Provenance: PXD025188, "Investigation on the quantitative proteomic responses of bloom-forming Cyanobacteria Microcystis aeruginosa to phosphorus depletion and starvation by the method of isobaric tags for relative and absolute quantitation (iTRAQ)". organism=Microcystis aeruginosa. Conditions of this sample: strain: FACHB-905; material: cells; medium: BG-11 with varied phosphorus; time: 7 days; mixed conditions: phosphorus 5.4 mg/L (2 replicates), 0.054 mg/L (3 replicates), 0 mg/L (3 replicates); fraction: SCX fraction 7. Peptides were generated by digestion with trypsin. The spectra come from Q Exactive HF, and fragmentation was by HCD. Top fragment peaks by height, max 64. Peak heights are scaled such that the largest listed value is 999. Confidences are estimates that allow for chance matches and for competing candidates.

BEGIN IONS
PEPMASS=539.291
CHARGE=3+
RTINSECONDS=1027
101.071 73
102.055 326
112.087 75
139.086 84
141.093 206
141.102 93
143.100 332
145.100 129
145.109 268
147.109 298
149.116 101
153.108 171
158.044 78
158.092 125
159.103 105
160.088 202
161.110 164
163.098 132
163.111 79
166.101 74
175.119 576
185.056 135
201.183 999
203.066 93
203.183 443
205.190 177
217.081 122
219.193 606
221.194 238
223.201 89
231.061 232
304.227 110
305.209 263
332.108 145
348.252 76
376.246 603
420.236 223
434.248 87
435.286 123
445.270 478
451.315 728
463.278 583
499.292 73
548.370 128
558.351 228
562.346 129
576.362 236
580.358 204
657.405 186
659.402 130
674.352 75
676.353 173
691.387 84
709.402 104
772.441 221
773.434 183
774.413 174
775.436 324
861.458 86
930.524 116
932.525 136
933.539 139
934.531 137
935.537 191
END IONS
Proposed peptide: (+304.21)-ASLTN(+0.98)DEEK(+304.21)
Reliability: very likely
Runners-up: (+304.21)-ASLTNDEEK(+304.21) isolated at M+1 [long shot]
Mods: an iTRAQ 8-plex tag on the N-terminus, deamidation on N5 and an iTRAQ 8-plex tag on K9 | Bond coverage: 6 of 8 | Protein match: Chaperonin GroEL (groEL2, B0JMZ9) | Protein positions: 431-439 | Protein's organism: Microcystis aeruginosa | Observed mass: 1614.851 Da | Order not shown by the fragments: T4-D6
Fragment assignments (top candidate): 451.315: y1 | 580.358: y2 | 709.402: y3 | 376.246: b1 | 463.278: b2 | 576.362: b3 | 562.346: y2-H2O | 691.387: y3-H2O | 445.270: b2-H2O | 558.351: b3-H2O | 659.402: b4-H2O | 348.252: a1 | 435.286: a2 | 548.370: a3 | 332.108: internal-TN(+0.98)D | 102.055: imm E | 305.209: whole tag